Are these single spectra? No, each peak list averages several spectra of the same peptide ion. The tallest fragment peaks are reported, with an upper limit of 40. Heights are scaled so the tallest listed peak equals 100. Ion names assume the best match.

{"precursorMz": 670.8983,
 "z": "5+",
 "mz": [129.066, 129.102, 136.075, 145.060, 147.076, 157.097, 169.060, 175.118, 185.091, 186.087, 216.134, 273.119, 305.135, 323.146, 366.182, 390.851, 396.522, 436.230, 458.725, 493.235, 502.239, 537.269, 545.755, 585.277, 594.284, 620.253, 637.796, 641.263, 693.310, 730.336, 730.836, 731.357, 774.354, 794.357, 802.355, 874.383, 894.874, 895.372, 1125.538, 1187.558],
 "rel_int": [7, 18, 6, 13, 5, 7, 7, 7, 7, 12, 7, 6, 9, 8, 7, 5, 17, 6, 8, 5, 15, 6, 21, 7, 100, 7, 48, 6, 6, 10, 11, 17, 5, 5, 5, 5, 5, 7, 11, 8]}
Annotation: {"SG internal": 145.060, "SP-CO internal": 157.097, "b2-NH3": 169.060, "y1": 175.118, "SP internal": 185.091, "b2": 186.087, "SGQ internal": 273.119, "b3-H2O": 305.135, "b3": 323.146, "y7++": 366.182, "y12+++": 396.522, "y4": 436.230, "y9++": 458.725, "y10-H2O++": 493.235, "y10++": 502.239, "y11++": 545.755, "y12-H2O++": 585.277, "y13++": 637.796, "b7": 641.263, "y14-NH3++": 693.310, "y15++": 730.336, "y15++ isotope": 730.836, "y7": 731.357, "b16++": 802.355, "b18++": 874.383, "b10-H2O": 895.372, "y12": 1187.558}
Assignment: GQHSSGSGQSPGHDQRGSGSGQSPSSGQHGTGFGR
Posterior probability: 90%
Modified residues: none
Theoretical neutral mass: 3349.4553 Da

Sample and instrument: Material from Homo sapiens was analysed. These are HCD spectra.